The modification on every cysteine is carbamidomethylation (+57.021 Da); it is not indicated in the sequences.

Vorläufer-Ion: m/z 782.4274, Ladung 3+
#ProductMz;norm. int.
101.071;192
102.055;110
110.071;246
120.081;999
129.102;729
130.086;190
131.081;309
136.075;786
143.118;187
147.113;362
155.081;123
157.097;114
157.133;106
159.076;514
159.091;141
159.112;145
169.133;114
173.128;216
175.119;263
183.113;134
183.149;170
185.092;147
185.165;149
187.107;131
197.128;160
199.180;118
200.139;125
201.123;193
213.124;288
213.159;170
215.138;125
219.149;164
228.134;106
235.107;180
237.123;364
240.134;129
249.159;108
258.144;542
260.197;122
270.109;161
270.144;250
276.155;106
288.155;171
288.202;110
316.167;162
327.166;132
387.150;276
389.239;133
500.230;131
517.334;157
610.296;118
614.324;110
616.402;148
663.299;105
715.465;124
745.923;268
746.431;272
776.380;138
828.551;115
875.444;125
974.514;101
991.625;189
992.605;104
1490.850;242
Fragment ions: 147.113 y1 | 276.155 y2 | 389.239 y3 | 517.334 y4 | 616.402 y5 | 715.465 y6 | 828.551 y7 | 991.625 y8 | 1490.850 y13 | 745.923 y13++ | 159.076 b2 | 258.144 b3 | 129.102 y1-H2O | 130.086 y1-NH3 | 240.134 b3-H2O | 131.081 a2 | 270.144 int(SVT-H2O) | 288.155 int(SVT) | 387.150 int(PSSD) | 500.230 int(PSSDI) | 663.299 int(PSSDIY) | 102.055 immonium E | 120.081 immonium F | 136.075 immonium Y | 746.431 y13++ M+1
Proposed peptide: SAVFSVTYPSSDIYLVVKIEK (0.99)
PTMs: none; Elemental formula: C110H173N23O33; Precursor error: +1.6 ppm; Intensity explained: 55%; Bond coverage: 11 of 20; Protein match: Dedicator of cytokinesis protein 8 (DOCK8, Q8NF50); Residues: 331-351; Residues whose order the peaks leave open: S1-A2, F4-Y8, P9-I13

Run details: The sample material stems from Homo sapiens. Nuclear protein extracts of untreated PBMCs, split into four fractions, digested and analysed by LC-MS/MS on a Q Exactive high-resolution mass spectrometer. Experimental condition: material: peripheral blood mononuclear cells; treatment: untreated control; extract: nuclear proteins; method: Q Exactive LC-MS/MS. Proteolytic enzyme: trypsin. The peptide ions were fragmented by HCD.